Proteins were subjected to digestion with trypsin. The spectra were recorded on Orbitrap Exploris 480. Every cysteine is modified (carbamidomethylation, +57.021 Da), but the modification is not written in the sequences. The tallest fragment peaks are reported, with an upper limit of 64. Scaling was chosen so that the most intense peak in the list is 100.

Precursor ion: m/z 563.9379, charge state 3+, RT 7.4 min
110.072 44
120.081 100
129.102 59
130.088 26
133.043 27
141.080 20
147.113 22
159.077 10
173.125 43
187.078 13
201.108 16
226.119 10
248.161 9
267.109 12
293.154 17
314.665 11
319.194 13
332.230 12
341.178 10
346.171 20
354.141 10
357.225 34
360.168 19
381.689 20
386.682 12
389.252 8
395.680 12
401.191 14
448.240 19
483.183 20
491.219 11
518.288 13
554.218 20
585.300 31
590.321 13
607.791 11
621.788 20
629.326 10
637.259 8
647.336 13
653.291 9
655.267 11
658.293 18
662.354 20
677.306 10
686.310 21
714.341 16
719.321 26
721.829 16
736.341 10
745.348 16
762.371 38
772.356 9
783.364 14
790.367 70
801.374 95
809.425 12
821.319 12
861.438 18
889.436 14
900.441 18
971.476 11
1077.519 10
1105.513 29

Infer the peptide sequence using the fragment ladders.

Since the precursor at m/z 563.9379 has charge 3+, its neutral mass is 1688.792 Da.

Stepping through the y ions from the C-terminus, beginning from water plus a proton (19.018):
y1 147.113: +128.095 = K
y2 248.161: +101.048 = T
y3 319.194: +71.033 = A
y4 448.240: +129.046 = E
y5 585.300: +137.060 = H
y6 714.341: +129.041 = E
y7 801.374: +87.033 = S
y8 900.441: +99.067 = V
y9 971.476: +71.035 = A
Remainder from the last y ion to MH+: 718.32 = an unread stretch

The b series is read from the N-terminus and starts from a proton (1.007):
b 357.225: +356.218 = an unread stretch
b 790.367: +433.142 = an unread stretch
b 889.436: +99.069 = V
b 1105.513: +216.077 = a gap, perhaps D + T, or E + S

b 357.225 plus y 971.476 differs from the neutral mass plus two protons by 362.11 = an unread stretch

These steps get as far as (356.218 Da)(362.11 Da)AVSEHEATK, leaving the gaps open.

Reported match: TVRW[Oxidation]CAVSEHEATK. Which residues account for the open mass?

356.218 Da is TVR, whose residues add up to 356.217.
362.11 Da is W[Oxidation]C[Carbamidomethyl], whose residues add up to 362.105.
Its calculated mass is 1688.794 Da, and the precursor gives 1688.792.

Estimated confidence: very likely
Ion assignments: 110.072 -> immonium H, 129.102 -> y_1-H2O, 130.088 -> y_1-NH3, 133.043 -> immonium C(cam), 147.113 -> y_1, 248.161 -> y_2, 267.109 -> int EH, 293.154 -> y_5^2, 319.194 -> y_3, 354.141 -> int SEH, 357.225 -> b_3, 360.168 -> b_5^2, 386.682 -> b_6-H2O^2, 401.191 -> y_7^2, 448.240 -> y_4, 483.183 -> int SEHE, 585.300 -> y_5, 621.788 -> b_10^2, 658.293 -> y_11-H2O^2, 677.306 -> b_11-H2O^2, 686.310 -> b_11^2, 714.341 -> y_6, 721.829 -> b_12^2, 736.341 -> y_12-H2O^2, 745.348 -> y_12^2, 762.371 -> a_6, 772.356 -> b_13^2, 783.364 -> y_7-H2O, 790.367 -> b_6, 801.374 -> y_7, 861.438 -> a_7, 889.436 -> b_7, 900.441 -> y_8, 971.476 -> y_9, 1077.519 -> a_9, 1105.513 -> b_9